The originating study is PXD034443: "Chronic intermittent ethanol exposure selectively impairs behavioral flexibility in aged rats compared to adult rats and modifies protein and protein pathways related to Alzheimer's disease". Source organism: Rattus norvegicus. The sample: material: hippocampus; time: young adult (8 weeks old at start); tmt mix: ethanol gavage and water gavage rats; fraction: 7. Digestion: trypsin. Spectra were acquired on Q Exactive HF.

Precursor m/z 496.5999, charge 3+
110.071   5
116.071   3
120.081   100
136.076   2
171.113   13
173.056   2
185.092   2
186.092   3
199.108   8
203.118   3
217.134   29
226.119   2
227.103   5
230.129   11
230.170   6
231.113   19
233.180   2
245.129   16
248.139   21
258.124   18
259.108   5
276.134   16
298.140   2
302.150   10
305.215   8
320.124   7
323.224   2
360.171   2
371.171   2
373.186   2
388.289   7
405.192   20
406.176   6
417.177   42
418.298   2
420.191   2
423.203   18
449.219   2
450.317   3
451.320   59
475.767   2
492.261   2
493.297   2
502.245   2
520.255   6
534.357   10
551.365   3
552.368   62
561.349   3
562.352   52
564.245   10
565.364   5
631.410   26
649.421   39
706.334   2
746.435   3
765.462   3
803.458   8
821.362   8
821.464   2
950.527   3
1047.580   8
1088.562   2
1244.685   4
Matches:
1. QFFPFGDPTK[+304.2071] 99%
Modified residues: a TMTpro tag on K10 | Calculated mass: 1486.7781 Da | Share of listed intensity explained: 77% | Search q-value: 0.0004 | From protein: Neuronal calcium sensor 1 (Ncs1, P62168) | Residues: 54-63 | Organism: Rattus norvegicus | Neutral mass: 1486.778 Da | Residues whose order the peaks leave open: Q1-F2, G6-D7
Fragment assignments: 120.081 F immonium; 552.368 y2; 451.320 y1; 417.177 int. PFGD; 649.421 y3; 217.134 int. FP-CO; 631.410 y3-H2O; 248.139 a2; 405.192 b3-H2O; 258.124 b2-H2O; 423.203 b3; 276.134 b2; 245.129 int. FP; 171.113 int. PT-CO; 534.357 y2-H2O; 302.150 int. PFG; 803.458 y5-H2O; 305.215 tag ion; 1047.580 y7-H2O; 821.362 b7-H2O; 199.108 int. PT; 320.124 int. FGD; 520.255 b4; 406.176 b3-NH3; 259.108 b2-NH3; 746.435 y4-H2O; 950.527 y6-H2O; 706.334 b6-H2O; 502.245 b4-H2O; 492.261 a4; 173.056 int. GD; 449.219 int. FPFG; 475.767 y6-H2O^2; 821.464 y5